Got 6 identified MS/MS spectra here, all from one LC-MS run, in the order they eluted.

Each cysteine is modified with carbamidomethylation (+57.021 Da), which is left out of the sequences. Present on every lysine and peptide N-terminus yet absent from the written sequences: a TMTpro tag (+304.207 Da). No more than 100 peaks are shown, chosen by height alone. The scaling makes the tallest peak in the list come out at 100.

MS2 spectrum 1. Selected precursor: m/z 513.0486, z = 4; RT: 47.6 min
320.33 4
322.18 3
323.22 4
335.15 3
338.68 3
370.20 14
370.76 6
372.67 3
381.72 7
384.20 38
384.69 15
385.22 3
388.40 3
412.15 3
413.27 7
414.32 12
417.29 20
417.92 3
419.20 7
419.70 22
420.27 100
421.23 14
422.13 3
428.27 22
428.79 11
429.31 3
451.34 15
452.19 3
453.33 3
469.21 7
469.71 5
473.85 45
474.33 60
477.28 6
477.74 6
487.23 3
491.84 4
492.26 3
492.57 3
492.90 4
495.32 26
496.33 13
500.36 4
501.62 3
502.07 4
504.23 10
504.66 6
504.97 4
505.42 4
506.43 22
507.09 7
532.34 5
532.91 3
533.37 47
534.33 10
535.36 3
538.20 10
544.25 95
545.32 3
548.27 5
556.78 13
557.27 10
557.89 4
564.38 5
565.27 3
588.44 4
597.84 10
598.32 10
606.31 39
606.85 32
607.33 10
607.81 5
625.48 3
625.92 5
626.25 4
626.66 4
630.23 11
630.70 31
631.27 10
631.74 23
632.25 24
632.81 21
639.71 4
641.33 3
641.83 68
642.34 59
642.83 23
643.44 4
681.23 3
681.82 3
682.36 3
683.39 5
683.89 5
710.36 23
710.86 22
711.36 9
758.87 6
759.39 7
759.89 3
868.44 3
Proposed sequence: DLPHAVQETFKR 0.99
Molecular formula: C80[13C]14H151N21[15N]4O25 | Bonds covered: 5 of 11 | Measured neutral mass: 2048.165 Da | Residues the ladder does not order: L2-P3, Q7-R12
Annotated peaks: 384.20 = b4²⁺; 420.27 = b1; 421.23 = b1+i; 428.27 = y4²⁺ or y8³⁺; 474.33 = y9³⁺; 533.37 = b2 or b7²⁺; 544.25 = y11³⁺; 556.78 = y6²⁺; 606.31 = y7²⁺; 630.23 = b3; 641.83 = y8²⁺; 710.36 = y9²⁺

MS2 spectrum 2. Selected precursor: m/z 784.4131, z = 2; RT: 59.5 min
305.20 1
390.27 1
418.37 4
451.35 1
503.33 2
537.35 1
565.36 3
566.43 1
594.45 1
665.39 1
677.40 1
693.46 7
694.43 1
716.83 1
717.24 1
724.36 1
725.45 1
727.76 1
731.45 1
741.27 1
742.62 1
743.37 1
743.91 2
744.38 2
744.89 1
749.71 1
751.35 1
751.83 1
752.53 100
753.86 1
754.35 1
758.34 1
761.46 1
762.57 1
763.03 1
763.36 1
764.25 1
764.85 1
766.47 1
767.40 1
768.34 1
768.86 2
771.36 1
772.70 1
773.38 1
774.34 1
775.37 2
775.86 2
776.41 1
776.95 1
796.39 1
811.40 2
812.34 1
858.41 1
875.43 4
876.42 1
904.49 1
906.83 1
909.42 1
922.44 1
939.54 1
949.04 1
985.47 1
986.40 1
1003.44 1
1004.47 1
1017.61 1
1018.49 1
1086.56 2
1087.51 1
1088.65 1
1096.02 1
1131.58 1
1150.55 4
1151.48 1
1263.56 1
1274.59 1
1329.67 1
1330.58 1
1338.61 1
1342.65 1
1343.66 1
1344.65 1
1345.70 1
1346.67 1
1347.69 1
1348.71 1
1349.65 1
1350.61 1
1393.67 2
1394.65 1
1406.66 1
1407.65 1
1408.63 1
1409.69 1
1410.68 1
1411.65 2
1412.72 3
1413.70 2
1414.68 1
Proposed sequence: LFQPNLNM[+15.9949]DR 0.90
Molecular formula: C62[13C]7H111N17[15N]2O20S | Bonds covered: 4 of 9 | Measured neutral mass: 1566.812 Da | Residues the ladder does not order: P4-D9
Annotated peaks: 418.37 = b1; 565.36 = b2; 566.43 = b2+i; 693.46 = b3; 694.43 = b3+i; 875.43 = y7; 876.42 = y7+i; 1150.55 = y9; 1151.48 = y9+i; 1393.67 = b9; 1394.65 = b9+i

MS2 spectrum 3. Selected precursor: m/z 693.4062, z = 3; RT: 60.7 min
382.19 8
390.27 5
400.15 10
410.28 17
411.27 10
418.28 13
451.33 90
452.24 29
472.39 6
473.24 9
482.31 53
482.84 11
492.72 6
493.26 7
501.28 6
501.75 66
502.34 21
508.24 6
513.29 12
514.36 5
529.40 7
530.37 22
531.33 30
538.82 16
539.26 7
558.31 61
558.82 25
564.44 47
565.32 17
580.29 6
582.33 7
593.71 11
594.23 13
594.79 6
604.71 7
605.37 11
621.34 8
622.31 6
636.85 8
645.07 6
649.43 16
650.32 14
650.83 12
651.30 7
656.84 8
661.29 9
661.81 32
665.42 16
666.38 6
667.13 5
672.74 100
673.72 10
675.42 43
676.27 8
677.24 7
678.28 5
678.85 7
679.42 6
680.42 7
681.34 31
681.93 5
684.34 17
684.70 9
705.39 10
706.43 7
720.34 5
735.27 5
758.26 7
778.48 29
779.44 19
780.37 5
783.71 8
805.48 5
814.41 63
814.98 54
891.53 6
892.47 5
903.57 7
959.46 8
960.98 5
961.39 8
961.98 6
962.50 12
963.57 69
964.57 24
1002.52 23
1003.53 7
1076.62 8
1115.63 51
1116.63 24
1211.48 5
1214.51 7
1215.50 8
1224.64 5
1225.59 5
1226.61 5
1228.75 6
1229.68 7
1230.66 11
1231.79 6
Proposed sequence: TNTPQGVLPSSQLK 0.99
Molecular formula: C79[13C]14H158N20[15N]4O28 | Bonds covered: 8 of 13 | Measured neutral mass: 2077.197 Da | Residues the ladder does not order: T1-T3, Q5-G6, P9-S10, S11-Q12
Annotated peaks: 451.33 = y1; 452.24 = y1+i; 482.31 = y6²⁺; 501.75 = b7²⁺; 538.82 = y7²⁺; 558.31 = b8²⁺; 564.44 = y2; 565.32 = y2+i; 621.34 = b3; 650.83 = b10²⁺; 675.42 = y3-NH3; 676.27 = y3-NH3+i; 681.34 = y10²⁺; 779.44 = y4; 780.37 = y4+i; 814.41 = b13²⁺; 903.57 = b6; 963.57 = y6; 964.57 = y6+i; 1002.52 = b7; 1003.53 = b7+i; 1076.62 = y7; 1115.63 = b8; 1116.63 = b8+i

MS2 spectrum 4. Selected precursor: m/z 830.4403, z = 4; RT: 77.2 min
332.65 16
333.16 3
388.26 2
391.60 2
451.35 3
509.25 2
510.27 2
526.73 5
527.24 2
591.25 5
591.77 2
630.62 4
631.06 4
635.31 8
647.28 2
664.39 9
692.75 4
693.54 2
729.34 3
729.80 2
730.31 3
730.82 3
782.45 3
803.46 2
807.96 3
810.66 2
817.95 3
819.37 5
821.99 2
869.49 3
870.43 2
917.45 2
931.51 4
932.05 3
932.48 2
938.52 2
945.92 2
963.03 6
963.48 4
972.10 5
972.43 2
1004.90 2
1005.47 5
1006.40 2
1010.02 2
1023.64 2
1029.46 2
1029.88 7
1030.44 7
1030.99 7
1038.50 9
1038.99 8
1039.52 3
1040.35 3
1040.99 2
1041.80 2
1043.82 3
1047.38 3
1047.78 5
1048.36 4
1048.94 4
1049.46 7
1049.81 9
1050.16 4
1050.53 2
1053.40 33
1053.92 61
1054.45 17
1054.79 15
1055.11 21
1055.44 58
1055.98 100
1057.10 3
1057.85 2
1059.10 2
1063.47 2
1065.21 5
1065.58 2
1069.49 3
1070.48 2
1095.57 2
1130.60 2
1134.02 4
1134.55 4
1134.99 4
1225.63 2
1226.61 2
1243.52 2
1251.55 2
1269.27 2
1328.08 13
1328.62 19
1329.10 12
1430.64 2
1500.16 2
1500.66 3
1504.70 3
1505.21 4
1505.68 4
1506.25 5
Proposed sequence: TTQFSCTLGEKFEETTADGRK 0.99
Molecular formula: C125[13C]21H235N31[15N]6O47S | Bonds covered: 12 of 20 | Measured neutral mass: 3317.732 Da | Residues the ladder does not order: T1-Q3, E10-K11, F12-E13, T15-D18, G19-R20
Annotated peaks: 332.65 = y3²⁺; 451.35 = y1; 635.31 = b3; 664.39 = y3; 729.34 = y10²⁺; 782.45 = b4; 869.49 = b5; 870.43 = b5+i; 931.51 = b11²⁺; 1010.02 = y12²⁺; 1029.46 = b6; 1038.50 = y13²⁺; 1069.49 = b13²⁺; 1130.60 = b7; 1134.02 = b14²⁺; 1243.52 = b8; 1269.27 = y17²⁺; 1328.62 = b18²⁺

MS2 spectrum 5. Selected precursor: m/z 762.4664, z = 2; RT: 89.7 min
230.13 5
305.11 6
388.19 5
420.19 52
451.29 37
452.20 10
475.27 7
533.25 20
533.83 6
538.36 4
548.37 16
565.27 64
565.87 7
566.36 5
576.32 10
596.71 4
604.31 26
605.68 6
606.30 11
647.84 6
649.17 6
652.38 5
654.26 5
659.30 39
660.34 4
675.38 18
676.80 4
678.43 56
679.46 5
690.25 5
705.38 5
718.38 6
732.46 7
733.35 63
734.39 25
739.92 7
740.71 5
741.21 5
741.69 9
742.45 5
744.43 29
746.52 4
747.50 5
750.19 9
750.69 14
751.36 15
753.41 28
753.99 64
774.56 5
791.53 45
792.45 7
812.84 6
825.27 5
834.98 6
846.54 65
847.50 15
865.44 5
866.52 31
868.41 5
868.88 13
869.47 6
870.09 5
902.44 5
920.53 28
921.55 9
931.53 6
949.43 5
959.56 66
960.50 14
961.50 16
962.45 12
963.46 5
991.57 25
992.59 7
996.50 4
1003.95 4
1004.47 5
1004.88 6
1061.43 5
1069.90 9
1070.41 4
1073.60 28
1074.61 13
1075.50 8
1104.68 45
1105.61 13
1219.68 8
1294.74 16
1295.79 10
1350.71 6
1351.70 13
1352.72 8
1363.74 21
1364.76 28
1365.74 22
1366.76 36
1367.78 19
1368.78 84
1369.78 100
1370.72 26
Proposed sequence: DLAELINK 0.99
Molecular formula: C56[13C]14H120N12[15N]4O20 | Bonds covered: 7 of 7 | Measured neutral mass: 1522.918 Da | Residues the ladder does not order: none
Annotated peaks: 420.19 = b1; 451.29 = y1; 452.20 = y1+i; 533.25 = b2; 548.37 = y2-NH3; 565.27 = y2; 576.32 = a3; 604.31 = b3; 678.43 = y3; 679.46 = y3+i; 705.38 = a4; 733.35 = b4; 734.39 = b4+i; 753.41 = precursor-H2O²⁺; 774.56 = y4-NH3; 791.53 = y4; 792.45 = y4+i; 846.54 = b5; 847.50 = b5+i; 902.44 = y5-H2O; 920.53 = y5; 921.55 = y5+i; 931.53 = a6; 959.56 = b6; 960.50 = b6+i; 991.57 = y6; 992.59 = y6+i; 1073.60 = b7; 1074.61 = b7+i; 1104.68 = y7; 1105.61 = y7+i

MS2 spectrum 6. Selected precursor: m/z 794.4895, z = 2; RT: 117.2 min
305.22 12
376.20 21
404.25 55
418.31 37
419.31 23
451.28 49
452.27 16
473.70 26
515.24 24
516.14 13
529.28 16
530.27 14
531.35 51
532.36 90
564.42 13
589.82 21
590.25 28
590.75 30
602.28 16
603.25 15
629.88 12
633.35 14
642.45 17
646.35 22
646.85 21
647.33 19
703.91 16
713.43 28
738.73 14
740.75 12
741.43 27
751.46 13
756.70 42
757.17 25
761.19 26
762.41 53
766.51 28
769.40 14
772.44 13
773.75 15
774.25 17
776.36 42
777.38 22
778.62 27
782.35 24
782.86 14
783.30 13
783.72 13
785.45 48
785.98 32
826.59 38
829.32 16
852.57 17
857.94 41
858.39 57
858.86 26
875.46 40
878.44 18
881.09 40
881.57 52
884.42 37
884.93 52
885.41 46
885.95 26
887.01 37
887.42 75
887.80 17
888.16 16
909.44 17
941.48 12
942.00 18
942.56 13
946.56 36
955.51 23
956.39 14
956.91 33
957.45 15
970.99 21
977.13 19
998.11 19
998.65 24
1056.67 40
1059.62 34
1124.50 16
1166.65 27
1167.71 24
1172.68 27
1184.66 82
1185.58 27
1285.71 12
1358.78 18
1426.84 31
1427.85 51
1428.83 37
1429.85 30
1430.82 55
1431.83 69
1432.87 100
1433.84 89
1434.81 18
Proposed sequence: VQTEIALLLQR 0.99
Molecular formula: C65[13C]7H127N17[15N]2O20 | Bonds covered: 9 of 10 | Measured neutral mass: 1586.964 Da | Residues the ladder does not order: Q10-R11
Annotated peaks: 376.20 = a1; 404.25 = b1; 515.24 = b2-NH3; 529.28 = y4; 532.36 = b2; 633.35 = b3; 642.45 = y5; 713.43 = y6; 762.41 = b4; 785.45 = precursor-H2O²⁺; 826.59 = y7; 875.46 = b5; 946.56 = b6; 955.51 = y8; 956.39 = y8+i; 1056.67 = y9; 1059.62 = b7; 1166.65 = y10-H2O; 1167.71 = y10-H2O+i; 1172.68 = b8; 1184.66 = y10; 1185.58 = y10+i; 1285.71 = b9

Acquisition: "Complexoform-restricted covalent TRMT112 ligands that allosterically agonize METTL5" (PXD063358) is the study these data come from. The sample under study is from Homo sapiens. Experimental condition: strain: Ramos; material: cells; extract: streptavidin enrichment of probe-labelled proteins (protein-directed ABPP); method: TMT multiplex, MS3, Orbitrap; multiplexed conditions: DMSO or competitors FWG-1A, FWG-1B, FWG-2A, FWG-2B (50 µM, 3 h) followed by alkyne probes FWG-3A, FWG-3B, FWG-4A, FWG-4B (10 µM, 1 h); fraction: 08. Digestion enzyme: trypsin. The peptide ions were fragmented by CID. Fragments were measured at unit resolution, so match them within 0.5 m/z.